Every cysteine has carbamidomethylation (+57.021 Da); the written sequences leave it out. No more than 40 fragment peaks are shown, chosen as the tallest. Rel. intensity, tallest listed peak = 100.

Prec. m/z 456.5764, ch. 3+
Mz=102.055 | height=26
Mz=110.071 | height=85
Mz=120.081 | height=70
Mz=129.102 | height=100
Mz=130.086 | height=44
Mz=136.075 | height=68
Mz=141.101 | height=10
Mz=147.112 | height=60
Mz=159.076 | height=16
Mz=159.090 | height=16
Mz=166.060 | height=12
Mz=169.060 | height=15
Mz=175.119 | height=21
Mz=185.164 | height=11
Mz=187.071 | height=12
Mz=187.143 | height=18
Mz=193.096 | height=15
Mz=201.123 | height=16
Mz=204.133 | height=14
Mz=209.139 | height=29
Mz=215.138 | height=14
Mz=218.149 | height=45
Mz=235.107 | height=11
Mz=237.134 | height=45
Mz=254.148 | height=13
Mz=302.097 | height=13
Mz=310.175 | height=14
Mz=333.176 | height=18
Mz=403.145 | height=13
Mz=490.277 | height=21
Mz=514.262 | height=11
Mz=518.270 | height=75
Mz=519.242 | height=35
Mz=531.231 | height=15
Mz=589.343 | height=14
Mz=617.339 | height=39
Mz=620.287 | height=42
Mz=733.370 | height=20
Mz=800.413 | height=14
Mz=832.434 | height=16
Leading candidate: EGIVHVLTGEDAK
Confidence: near certain, 99%
Mods: none; Backbone bonds with an ion: 8 of 12; Protein match: SH2B adapter protein 1,SH2B adapter protein 3 (MEDL_36598, A0A8S3SY93); Residues: 196-208; Organism: Mytilus edulis; Order not fixed by the main ion series: E1-G2, I3-H5, G9-E10
Peak assignments: y1 147.112 | y2 218.149 | y3 333.176 | y5 519.242 | y6 620.287 | y7 733.370 | y8 832.434 | b2 187.071 | b10 2+ 518.270 | y1-H2O 129.102 | y1-NH3 130.086 | y2-NH3 201.123 | b2-H2O 169.060 | b6-H2O 617.339 | a1 102.055 | a2 159.076 | internal LT-CO 187.143 | internal VH-CO 209.139 | internal LT 215.138 | internal VH 237.134 | internal GED 302.097 | internal TGED 403.145 | immonium H 110.071

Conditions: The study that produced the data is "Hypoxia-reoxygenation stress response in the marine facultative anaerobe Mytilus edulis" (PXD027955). Organism(s): Mytilus edulis. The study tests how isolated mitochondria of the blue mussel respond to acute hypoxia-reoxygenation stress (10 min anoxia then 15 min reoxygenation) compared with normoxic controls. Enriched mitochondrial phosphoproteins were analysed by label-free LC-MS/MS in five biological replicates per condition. Sample details: material: digestive gland mitochondria; extract: phosphoprotein enrichment; treatment: normoxic control. The peptides result from digestion with trypsin. The mass spectrometer was Q Exactive.